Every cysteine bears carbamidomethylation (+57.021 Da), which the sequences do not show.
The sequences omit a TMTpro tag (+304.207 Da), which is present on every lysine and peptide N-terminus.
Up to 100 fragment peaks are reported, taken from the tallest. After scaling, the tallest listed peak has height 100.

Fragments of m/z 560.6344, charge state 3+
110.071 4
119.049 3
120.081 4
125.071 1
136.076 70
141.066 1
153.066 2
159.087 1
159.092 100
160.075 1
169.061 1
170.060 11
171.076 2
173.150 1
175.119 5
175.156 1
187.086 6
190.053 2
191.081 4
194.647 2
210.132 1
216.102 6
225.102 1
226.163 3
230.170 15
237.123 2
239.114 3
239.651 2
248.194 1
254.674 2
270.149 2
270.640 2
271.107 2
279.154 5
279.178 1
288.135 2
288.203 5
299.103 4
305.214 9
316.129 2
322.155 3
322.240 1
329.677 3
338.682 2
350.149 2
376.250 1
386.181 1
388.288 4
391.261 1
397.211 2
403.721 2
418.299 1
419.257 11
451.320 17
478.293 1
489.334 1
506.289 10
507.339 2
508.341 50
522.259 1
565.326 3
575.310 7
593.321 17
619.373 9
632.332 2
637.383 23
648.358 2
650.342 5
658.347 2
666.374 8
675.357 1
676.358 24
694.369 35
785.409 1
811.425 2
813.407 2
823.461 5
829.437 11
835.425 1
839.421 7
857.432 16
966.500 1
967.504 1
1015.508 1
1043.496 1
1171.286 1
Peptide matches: {"NSSTYWEGK": "99%"}
Theoretical neutral mass: 1678.8812 Da
Mass error: +0.1 ppm
Bond coverage: 8 of 8
Neutral mass: 1678.881 Da
Peak labels: [(451.320, "y1"), (226.163, "y1^2"), (508.341, "y2"), (254.674, "y2^2"), (637.383, "y3"), (823.461, "y4"), (419.257, "b1"), (506.289, "b2"), (593.321, "b3"), (694.369, "b4"), (857.432, "b5"), (619.373, "y3-H2O"), (403.721, "y4-NH3^2"), (575.310, "b3-H2O"), (676.358, "b4-H2O"), (839.421, "b5-H2O"), (391.261, "a1"), (478.293, "a2"), (565.326, "a3"), (666.374, "a4"), (829.437, "a5"), (288.135, "internal WE-CO"), (316.129, "internal WE"), (322.155, "internal YW-CO"), (350.149, "internal YW"), (136.076, "immonium Y"), (159.092, "immonium W"), (305.214, "cleaved tag")]

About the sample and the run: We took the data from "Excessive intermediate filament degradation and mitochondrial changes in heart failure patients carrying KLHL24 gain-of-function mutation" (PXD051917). Material from Homo sapiens was analysed. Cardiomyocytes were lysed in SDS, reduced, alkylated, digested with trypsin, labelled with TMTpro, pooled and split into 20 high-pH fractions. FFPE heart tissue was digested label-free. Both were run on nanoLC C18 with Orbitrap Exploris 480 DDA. Proteolysis: trypsin. MS instrument: Orbitrap Exploris 480 | fragmentation: HCD.